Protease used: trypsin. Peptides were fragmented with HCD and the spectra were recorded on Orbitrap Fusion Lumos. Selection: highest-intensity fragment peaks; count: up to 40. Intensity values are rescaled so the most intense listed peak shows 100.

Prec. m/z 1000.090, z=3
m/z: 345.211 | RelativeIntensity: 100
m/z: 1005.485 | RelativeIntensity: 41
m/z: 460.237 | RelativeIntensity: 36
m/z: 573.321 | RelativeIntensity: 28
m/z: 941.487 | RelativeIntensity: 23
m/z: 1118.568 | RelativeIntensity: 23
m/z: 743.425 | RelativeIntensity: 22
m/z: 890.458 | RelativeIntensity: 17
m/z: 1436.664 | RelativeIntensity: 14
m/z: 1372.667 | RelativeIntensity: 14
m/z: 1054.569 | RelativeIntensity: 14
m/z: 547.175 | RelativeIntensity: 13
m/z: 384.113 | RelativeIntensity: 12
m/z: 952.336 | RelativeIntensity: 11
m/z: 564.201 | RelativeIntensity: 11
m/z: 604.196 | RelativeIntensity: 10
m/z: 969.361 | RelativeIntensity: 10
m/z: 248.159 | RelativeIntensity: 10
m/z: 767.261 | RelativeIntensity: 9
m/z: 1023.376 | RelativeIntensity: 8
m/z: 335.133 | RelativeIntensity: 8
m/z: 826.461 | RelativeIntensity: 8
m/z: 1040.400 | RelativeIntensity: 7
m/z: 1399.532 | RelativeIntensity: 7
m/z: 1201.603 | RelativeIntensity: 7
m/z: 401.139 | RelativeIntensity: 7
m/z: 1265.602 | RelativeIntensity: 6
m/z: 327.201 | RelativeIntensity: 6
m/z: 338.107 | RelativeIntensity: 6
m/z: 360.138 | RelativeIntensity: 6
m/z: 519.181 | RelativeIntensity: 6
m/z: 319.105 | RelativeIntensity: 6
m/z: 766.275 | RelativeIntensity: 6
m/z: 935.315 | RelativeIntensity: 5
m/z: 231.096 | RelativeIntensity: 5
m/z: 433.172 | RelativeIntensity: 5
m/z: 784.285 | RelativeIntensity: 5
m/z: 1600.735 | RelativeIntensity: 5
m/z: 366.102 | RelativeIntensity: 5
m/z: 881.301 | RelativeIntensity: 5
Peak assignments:
248.159: y2 +TK
345.211: y3 +P
460.237: y4 +D
573.321: y5 +L
743.425: y7 +GI
890.458: y8 +M(+15.99)
1005.485: y9 +D
1118.568: y10 +I
1265.602: y11 +M(+15.99)
1436.664: y13 +GN
401.139: b5
564.201: b6 +Y
784.285: b8 +GY
969.361: b10 +NA
1040.400: b11 +A
1399.532: b14 +TEE
327.201: y3-H2O
826.461: y8-CH4SO
941.487: y9-CH4SO
1054.569: y10-CH4SO
1201.603: y11-CH4SO
1372.667: y13-CH4SO
384.113: b5-NH3
547.175: b6-NH3
604.196: b7-NH3
766.275: b8-H2O
767.261: b8-NH3
881.301: b9-NH3
952.336: b10-NH3
1023.376: b11-NH3
231.096: int TE
319.105: int GNM(+15.99)
335.133: int GNY
360.138: int TEE
433.172: int IDM(+15.99)G
Top hit: GGDGNYGYNAATEEYGNM(+15.99)IDM(+15.99)GILDPTK
Confidence: near certain, 99%
Monoisotopic mass: 2997.2644 Da
Matched intensity: 95%
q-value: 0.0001
Observed mass: 2997.248 Da
Stretches of unproven order: G1-N5, G7-Y8, N9-A10, T12-E14, G16-N17, G22-I23, T27-K28